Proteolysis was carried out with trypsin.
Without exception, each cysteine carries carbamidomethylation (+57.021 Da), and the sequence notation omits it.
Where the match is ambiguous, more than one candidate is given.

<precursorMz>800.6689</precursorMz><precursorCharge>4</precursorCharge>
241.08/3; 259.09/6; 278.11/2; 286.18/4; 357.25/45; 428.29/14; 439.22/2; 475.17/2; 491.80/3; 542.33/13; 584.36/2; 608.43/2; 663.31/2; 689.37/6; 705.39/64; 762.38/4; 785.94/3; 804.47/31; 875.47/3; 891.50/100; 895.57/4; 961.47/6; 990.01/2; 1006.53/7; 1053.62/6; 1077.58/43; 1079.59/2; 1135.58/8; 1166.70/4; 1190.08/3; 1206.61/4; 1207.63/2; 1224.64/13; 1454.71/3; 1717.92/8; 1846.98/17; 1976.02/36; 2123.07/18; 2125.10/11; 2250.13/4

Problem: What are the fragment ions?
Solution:
241.08	internal EE-H2O
259.09	internal EE
278.11	internal YN
286.18	internal ALT
357.25	y3
428.29	y4
475.17	internal SEEE
491.80	b9++
542.33	y5
608.43	b5
705.39	y6
785.94	b15-H2O++
804.47	y7
891.50	y8
895.57	b8
1053.62	b10
1077.58	y9
1166.70	b11
1190.08	b21-NH3++
1207.63	y10-NH3
1224.64	y10
1717.92	b16
1846.98	b17
1976.02	b18
2123.07	b19

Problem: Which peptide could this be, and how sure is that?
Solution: KRPLIMGVSALTSFSEEEFWSVYNAPLK
Confidence: 99%

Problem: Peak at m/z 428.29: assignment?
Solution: Peak m/z 428.29 -> y4: the last 4 residues (APLK), charge 1+.

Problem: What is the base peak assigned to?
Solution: The signal at m/z 891.50 corresponds to y8, namely the last 8 residues (SVYNAPLK), charge 1+.

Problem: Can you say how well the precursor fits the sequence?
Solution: Calculated m/z 800.6679 implies an error of +1.3 ppm.

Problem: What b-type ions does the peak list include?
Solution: b5, b8, b9, b10, b11, b16, b17, b18 and b19.